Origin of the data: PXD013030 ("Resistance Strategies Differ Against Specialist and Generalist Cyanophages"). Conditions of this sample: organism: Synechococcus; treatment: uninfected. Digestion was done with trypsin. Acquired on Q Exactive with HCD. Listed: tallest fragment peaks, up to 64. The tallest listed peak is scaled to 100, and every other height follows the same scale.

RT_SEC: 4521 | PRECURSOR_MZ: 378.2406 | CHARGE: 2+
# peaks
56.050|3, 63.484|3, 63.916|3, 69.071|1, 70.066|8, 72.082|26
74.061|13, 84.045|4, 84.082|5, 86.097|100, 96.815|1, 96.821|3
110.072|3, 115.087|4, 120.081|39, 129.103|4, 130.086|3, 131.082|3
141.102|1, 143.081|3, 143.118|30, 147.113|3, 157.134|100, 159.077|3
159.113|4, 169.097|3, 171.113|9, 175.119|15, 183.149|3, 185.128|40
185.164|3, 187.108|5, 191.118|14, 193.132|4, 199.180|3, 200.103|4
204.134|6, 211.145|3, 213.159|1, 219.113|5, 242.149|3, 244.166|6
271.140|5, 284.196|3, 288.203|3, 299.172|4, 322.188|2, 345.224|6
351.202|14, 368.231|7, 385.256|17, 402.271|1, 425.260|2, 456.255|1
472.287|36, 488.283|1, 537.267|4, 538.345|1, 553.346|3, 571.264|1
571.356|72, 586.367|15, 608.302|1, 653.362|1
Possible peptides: {"AIVSPIR": "98%"}
Modifications: none
Molecular formula: C34H62N10O9
Mass error: -4.6 ppm
Intensity explained: 65%
Backbone bonds with an ion: 5 of 6
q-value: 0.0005
Explained peaks: 175.119 -> y1; 288.203 -> y2; 385.256 -> y3; 472.287 -> y4; 571.356 -> y5; 185.128 -> b2; 284.196 -> b3; 368.231 -> y3-NH3; 553.346 -> y5-H2O; 157.134 -> a2; 159.113 -> internal VS-CO; 169.097 -> internal VS-H2O; 183.149 -> internal PI-CO; 185.164 -> internal IV-CO; 187.108 -> internal VS; 211.145 -> internal PI; 213.159 -> internal IV; 70.066 -> imm P; 72.082 -> imm V; 86.097 -> imm L/I